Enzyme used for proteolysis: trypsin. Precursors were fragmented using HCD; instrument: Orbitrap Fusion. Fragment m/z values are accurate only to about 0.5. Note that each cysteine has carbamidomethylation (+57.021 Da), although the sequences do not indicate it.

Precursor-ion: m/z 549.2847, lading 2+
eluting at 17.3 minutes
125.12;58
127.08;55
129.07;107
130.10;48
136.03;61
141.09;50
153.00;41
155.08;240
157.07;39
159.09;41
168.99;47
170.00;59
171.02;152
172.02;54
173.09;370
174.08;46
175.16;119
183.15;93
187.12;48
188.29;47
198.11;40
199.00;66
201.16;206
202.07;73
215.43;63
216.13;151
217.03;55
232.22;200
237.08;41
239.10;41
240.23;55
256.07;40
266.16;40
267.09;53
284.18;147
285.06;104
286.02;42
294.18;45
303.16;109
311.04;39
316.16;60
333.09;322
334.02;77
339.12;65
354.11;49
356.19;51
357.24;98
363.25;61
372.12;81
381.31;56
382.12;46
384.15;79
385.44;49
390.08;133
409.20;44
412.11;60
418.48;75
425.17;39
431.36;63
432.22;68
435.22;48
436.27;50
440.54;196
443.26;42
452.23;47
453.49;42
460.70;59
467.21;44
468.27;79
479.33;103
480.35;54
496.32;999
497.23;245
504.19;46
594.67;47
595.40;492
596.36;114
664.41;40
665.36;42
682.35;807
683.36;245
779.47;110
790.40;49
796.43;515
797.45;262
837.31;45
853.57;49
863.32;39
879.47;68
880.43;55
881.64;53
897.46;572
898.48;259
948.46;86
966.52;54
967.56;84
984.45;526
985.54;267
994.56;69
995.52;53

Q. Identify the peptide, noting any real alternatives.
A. LSTNSVYTGR
Chance of being right: 99%
Also possible: -

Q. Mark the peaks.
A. 136.03 = imm(Y); 173.09 = a2; 175.16 = y1; 183.15 = b2-H2O; 201.16 = b2; 232.22 = y2; 284.18 = b3-H2O; 316.16 = y3-NH3; 333.09 = y3; 479.33 = y4-NH3; 496.32 = y4; 497.23 = y4 isotope; 595.40 = y5; 596.36 = y5 isotope; 664.41 = y6-H2O; 665.36 = y6-NH3; 682.35 = y6; 683.36 = y6 isotope; 779.47 = y7-NH3; 796.43 = y7; 797.45 = y7 isotope; 879.47 = y8-H2O; 897.46 = y8; 898.48 = y8 isotope; 966.52 = y9-H2O; 967.56 = y9-NH3; 984.45 = y9; 985.54 = y9 isotope

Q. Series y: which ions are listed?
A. y1, y2, y3, y4, y5, y6, y7, y8 and y9.

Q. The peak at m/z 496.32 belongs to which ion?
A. The m/z 496.32 peak is y4, meaning the last 4 residues (YTGR), charge 1+.

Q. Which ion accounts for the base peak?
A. The peak at m/z 496.32 comes from y4, that is, the last 4 residues (YTGR), charge 1+.